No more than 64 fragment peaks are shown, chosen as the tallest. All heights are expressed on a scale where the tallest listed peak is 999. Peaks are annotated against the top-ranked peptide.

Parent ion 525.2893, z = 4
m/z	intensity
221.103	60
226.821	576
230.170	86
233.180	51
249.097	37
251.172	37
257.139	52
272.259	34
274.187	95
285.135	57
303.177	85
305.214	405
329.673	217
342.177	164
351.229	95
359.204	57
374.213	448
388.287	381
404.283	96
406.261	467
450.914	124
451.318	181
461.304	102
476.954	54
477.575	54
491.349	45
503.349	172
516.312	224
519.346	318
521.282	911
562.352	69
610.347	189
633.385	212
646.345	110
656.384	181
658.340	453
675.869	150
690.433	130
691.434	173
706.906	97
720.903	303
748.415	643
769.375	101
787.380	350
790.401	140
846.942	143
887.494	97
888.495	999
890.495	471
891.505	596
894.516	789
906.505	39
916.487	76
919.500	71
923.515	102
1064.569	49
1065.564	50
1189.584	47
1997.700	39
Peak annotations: y2 = 303.177 | y3 = 374.213 | y4 = 521.282 | y5 = 658.340 | y5^2+ = 329.673 | y6 = 787.380 | y7^2+ = 610.347 | y8^2+ = 675.869 | y8^3+ = 450.914 | y10^2+ = 790.401 | y11^2+ = 846.942 | b1 = 406.261 | b2 = 519.346 | b3 = 633.385 | b4 = 748.415 | b6^2+ = 656.384 | b7^2+ = 720.903 | y6-18 = 769.375 | a2 = 491.349 | int. HF-28 = 257.139 | int. HF = 285.135 | int. K[TMTpro]E = 562.352 | intact tag = 305.214
Peptide call: [TMTpro]-TLNDMK[TMTpro]EHFAQR 99%
Modifications: a TMTpro tag on the N-terminus and a TMTpro tag on K6
Elemental formula: C79[13C]14H150N22[15N]4O26S
Theoretical neutral mass: 2097.1286 Da
Matched intensity: 48%
Backbone bonds with an ion: 10 of 11
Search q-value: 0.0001
From protein: Putative methyltransferases (Bd3107, Q6MIP4)
Neutral mass: 2097.128 Da

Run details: The sample was prepared from Bdellovibrio bacteriovorus HD100. Experimental condition: strain: HD100 and K-12 MG1655; material: cell pellet; genotype: wild type; medium: Ca/HEPES buffer. The digesting enzyme was trypsin. Source instrument: Orbitrap Fusion Lumos.